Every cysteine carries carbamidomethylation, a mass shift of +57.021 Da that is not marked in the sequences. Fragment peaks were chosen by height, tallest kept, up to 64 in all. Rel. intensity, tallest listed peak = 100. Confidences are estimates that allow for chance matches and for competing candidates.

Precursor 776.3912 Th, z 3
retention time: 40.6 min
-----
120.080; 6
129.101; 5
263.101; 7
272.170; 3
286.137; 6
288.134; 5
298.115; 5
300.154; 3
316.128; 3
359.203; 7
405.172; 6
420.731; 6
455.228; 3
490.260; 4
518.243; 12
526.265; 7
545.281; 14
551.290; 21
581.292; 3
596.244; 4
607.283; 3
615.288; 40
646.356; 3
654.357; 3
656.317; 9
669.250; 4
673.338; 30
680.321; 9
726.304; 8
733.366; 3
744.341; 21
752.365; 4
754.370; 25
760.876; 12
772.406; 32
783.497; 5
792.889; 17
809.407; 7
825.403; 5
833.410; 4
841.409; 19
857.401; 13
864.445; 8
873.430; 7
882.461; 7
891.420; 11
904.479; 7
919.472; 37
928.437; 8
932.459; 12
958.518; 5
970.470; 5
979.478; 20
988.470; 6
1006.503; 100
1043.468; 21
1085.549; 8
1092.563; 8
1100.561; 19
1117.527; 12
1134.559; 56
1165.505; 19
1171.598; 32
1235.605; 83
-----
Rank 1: AAFDLKPPPYALDALEPHM(ox)SK (prob. 0.99)
Elemental formula: C107H163N25O31S | Calculated monoisotopic mass: 2326.1668 Da | Intensity explained: 35% | Bonds covered: 12 of 20 | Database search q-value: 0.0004 | Precursor neutral mass: 2326.152 Da | Stretches of unproven order: A1-D4, L5-K6, P9-Y10, H18-K21
Ion assignments: 518.24 -> y4, 615.29 -> y5, 744.34 -> y6, 857.40 -> y7, 928.44 -> y8, 1043.47 -> y9, 792.89 -> y14++, 841.41 -> y15++, 405.17 -> b4, 646.36 -> b6, 420.73 -> b8++, 1100.56 -> b10, 1171.60 -> b11, 129.10 -> y1-H2O, 551.29 -> y5-CH4SO, 726.30 -> y6-H2O, 864.45 -> y8-CH4SO, 979.48 -> y9-CH4SO, 1092.56 -> y10-CH4SO, 809.41 -> y15-CH4SO++, 300.15 -> ALD internal, 455.23 -> PPPY internal, 526.27 -> PPPYA internal, 120.08 -> Imm-F

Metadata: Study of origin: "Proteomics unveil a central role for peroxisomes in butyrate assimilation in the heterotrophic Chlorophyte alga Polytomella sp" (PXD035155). Species: Polytomella sp. SAG 198.80. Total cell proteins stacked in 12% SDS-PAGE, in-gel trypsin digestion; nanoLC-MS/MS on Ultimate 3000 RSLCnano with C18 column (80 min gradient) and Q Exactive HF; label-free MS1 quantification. Sample details: strain: SAG 198.80; material: cells; medium: HAP medium with acetate (1 gC/L); time: exponential growth phase. The digest was prepared with trypsin. Measured on Q Exactive HF.